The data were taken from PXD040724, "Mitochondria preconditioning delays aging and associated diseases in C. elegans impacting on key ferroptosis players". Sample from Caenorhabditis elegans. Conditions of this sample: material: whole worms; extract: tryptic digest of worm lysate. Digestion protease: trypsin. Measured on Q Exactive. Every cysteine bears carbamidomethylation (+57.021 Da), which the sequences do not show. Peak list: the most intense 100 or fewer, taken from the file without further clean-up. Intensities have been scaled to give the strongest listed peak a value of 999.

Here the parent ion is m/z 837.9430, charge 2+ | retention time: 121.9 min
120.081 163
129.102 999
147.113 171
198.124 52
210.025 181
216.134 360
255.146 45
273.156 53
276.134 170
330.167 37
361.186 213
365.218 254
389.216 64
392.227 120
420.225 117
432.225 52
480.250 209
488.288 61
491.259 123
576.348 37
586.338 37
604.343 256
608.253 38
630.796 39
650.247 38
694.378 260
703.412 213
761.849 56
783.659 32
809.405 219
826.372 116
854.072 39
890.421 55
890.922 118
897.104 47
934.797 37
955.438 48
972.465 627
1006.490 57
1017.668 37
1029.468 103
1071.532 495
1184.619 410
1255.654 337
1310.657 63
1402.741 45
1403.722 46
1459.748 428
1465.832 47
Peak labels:
129.102	y1-H2O
972.465	y8
1071.532	y9
1459.748	y13
1184.619	y10
216.134	b2
1255.654	y11
694.378	y6
604.343	b6
365.218	y3
809.405	y7
703.412	b7
480.250	y4
147.113	y1
276.134	GFA internal
120.081	imm(F)
491.259	b5
392.227	a4
420.225	b4
389.216	GFAL internal
1310.657	b12
273.156	b3
198.124	b2-H2O
955.438	y8-NH3
255.146	b3-H2O
1402.741	y12
586.338	b6-H2O
576.348	a6
330.167	DTI internal
Suggested sequence: SKGFALVYDTIDFAK (confidence 0.99)
PTMs: none
Molecular formula: C79H119N17O23
Monoisotopic mass: 1673.8665 Da
Intensity explained: 82%
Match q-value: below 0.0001
Protein: Small ribosomal subunit protein eS24 (rps-24, Q1XFY9)
Location: 69-83
Precursor neutral mass: 1673.871 Da
Stretches of unproven order: S1-K2, T10-I11, F13-A14